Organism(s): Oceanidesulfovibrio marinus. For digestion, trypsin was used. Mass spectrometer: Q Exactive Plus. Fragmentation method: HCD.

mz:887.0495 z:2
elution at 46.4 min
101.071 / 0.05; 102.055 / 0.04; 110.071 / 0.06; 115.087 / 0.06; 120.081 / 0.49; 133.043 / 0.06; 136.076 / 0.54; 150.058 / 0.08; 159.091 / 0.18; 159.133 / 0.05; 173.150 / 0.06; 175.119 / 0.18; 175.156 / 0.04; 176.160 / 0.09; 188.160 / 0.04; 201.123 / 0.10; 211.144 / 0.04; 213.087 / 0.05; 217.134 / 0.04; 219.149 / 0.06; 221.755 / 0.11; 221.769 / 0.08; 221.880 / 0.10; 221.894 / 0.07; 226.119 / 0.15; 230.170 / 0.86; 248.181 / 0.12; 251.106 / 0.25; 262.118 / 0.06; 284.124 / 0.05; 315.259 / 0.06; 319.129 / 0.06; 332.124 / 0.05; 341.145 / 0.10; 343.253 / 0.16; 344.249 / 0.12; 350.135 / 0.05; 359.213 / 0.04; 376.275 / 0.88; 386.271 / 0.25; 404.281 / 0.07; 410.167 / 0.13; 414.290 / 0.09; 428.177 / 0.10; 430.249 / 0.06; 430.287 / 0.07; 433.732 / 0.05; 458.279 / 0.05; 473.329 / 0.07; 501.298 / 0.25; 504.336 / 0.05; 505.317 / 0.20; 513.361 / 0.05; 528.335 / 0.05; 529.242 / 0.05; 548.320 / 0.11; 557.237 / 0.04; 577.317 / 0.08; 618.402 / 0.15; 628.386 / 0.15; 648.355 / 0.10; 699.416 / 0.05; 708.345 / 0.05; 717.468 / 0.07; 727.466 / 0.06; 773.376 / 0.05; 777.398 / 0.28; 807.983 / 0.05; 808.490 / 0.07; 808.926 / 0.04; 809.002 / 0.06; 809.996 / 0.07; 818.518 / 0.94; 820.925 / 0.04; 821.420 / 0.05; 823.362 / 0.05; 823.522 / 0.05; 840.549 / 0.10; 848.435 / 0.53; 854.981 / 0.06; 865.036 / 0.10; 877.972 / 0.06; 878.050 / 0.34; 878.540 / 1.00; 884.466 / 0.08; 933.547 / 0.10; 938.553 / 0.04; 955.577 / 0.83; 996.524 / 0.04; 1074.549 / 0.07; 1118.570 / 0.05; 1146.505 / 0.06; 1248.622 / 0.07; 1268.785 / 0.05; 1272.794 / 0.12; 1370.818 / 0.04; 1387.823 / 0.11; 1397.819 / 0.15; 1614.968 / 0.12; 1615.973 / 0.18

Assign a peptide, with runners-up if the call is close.
1. [TMT6plex]-RDLLIDTVLEK[TMT6plex] (prob. 99%)

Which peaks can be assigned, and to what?
376.275: y(1) +K[TMT6plex]
505.317: y(2) +E
618.402: y(3) +L
717.468: y(4) +V
818.518: y(5) +T
933.547: y(6) +D
1272.794: y(9) +LLI
1387.823: y(10) +D
386.271: b(1) +[TMT6plex]-R
501.298: b(2) +D
727.466: b(4) +LL
840.549: b(5) +I
955.577: b(6) +D
1268.785: b(9) +TVL
1397.819: b(10) +E
699.416: b(10)++
628.386: y(9)-NH3++
823.522: b(5)-NH3
938.553: b(6)-NH3
878.050: precursor-H2O++
878.540: precursor-NH3++
201.123: int(TV)
102.055: imm(E)
230.170: cleaved tag

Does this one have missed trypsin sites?
1 in total, after R1.